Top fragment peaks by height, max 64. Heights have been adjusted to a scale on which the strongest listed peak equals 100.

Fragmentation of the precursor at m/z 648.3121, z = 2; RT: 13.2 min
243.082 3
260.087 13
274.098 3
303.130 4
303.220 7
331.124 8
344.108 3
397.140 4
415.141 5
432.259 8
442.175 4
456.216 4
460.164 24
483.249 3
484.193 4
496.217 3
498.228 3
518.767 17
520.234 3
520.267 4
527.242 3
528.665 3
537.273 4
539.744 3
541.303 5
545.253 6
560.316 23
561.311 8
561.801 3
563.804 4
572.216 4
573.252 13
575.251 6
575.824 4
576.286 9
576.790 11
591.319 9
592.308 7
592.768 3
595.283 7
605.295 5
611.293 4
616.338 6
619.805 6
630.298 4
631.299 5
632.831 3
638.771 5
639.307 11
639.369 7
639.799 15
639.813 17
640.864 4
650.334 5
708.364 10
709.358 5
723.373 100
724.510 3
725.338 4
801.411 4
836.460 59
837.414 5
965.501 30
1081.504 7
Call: GSDAEIYQERK [99%]
Modified residues: none | Molecular formula: C54H86N16O21 | Share of listed intensity explained: 66% | Bonds covered: 9 of 10 | Precursor neutral mass: 1294.610 Da | Order not fixed by the main ion series: E9-R10
Matched peaks:
m/z 723.373: y5
m/z 836.460: y6
m/z 965.501: y7
m/z 460.164: b5
m/z 560.316: y4
m/z 518.767: y8++
m/z 639.813: precursor-H2O++ isotope
m/z 639.799: precursor-NH3++
m/z 260.087: b3
m/z 573.252: b6
m/z 576.790: y9++ isotope
m/z 639.307: precursor-H2O++
m/z 576.286: y9++
m/z 331.124: b4
m/z 432.259: y3
m/z 619.805: y10++
m/z 545.253: a6
m/z 575.251: b10++
m/z 611.293: y10-NH3++
m/z 303.130: a4
m/z 483.249: y7++

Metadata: The sample was prepared from Flavobacterium sp. F52. Conditions of this sample: strain: DSM2064 (UW101); material: whole cells; medium: minimal A medium with glucose. Proteins were proteolysed with trypsin. The data come from Orbitrap Fusion.